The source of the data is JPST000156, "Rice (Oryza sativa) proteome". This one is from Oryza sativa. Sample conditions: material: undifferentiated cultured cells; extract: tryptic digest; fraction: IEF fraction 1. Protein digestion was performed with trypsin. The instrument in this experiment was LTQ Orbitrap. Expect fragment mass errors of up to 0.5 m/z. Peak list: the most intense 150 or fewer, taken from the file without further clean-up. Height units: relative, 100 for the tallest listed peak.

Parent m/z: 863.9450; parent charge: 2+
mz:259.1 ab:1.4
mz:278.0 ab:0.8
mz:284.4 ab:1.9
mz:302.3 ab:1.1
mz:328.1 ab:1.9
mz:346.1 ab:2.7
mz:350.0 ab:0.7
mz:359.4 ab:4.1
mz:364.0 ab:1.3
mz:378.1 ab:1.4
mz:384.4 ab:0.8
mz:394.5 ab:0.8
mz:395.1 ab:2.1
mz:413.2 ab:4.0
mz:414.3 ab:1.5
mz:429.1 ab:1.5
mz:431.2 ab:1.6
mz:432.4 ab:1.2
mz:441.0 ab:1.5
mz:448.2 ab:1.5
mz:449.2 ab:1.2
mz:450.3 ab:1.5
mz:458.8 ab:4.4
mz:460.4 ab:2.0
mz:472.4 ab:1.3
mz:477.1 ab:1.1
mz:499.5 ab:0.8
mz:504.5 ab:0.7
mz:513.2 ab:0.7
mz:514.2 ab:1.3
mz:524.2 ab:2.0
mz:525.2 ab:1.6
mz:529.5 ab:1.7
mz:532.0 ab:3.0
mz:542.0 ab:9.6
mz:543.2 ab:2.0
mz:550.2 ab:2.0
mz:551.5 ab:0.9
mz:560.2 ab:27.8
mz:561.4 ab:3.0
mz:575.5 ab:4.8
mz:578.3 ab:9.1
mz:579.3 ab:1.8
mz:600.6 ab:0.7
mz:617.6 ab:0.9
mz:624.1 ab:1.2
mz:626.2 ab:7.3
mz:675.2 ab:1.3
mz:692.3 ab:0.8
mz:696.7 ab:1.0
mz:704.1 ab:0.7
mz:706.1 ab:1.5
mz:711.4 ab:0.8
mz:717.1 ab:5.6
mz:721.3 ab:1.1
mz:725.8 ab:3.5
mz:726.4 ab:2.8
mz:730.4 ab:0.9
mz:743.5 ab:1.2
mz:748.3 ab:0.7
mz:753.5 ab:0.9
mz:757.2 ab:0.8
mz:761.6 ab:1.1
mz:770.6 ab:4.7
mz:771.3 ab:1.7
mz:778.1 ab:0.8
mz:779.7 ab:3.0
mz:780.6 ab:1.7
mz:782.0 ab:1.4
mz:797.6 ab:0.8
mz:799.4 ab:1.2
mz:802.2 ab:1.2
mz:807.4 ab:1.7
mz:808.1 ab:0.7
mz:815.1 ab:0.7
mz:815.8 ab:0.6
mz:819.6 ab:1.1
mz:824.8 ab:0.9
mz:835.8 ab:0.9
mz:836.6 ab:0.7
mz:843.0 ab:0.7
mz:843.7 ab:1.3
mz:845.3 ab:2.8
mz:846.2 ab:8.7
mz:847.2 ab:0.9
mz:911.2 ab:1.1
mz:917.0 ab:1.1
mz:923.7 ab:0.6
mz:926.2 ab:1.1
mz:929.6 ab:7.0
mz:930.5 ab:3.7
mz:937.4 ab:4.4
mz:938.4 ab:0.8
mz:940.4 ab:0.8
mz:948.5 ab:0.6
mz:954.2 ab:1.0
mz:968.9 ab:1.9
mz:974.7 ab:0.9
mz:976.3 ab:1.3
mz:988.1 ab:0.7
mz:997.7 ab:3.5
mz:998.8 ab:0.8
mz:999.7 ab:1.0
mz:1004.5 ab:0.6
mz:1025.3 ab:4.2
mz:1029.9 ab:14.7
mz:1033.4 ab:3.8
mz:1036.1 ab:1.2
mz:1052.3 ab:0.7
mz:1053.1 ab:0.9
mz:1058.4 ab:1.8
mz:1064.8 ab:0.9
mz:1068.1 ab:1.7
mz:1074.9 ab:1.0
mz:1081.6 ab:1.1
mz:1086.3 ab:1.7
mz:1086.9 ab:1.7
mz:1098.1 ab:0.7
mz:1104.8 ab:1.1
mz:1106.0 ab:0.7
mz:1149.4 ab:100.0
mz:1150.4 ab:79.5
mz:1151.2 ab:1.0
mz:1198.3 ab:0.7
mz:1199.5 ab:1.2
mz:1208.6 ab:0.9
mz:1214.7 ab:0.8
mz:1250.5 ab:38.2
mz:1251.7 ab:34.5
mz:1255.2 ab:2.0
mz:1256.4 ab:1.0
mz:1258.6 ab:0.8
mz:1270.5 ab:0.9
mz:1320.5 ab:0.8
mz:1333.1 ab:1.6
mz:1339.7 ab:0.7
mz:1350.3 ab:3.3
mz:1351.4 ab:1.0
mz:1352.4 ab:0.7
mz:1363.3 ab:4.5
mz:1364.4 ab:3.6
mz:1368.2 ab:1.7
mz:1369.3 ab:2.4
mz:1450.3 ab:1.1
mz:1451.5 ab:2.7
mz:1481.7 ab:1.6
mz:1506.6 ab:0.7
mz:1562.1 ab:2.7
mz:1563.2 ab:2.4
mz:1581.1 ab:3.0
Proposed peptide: EFSITPDASSYGILVK - 0.99
Modifications: none
Intensity explained: 55%
Cleavages seen: 5 of 15
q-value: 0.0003
From protein: Membrane-associated salt-inducible protein like (Os02g0633200, Q0DZB6)
Location: 169-184
Organism: Oryza sativa
Measured neutral mass: 1725.875 Da
Annotated peaks:
y3	359.4
y9	937.4
y11	1149.4
y12	1250.5
y14++	725.8
b5	578.3
b3-H2O	346.1
b5-H2O	560.2
b5-H2O M+1	561.4
b5 M+1	579.3
y9 M+1	938.4
y11 M+1	1150.4
y12 M+1	1251.7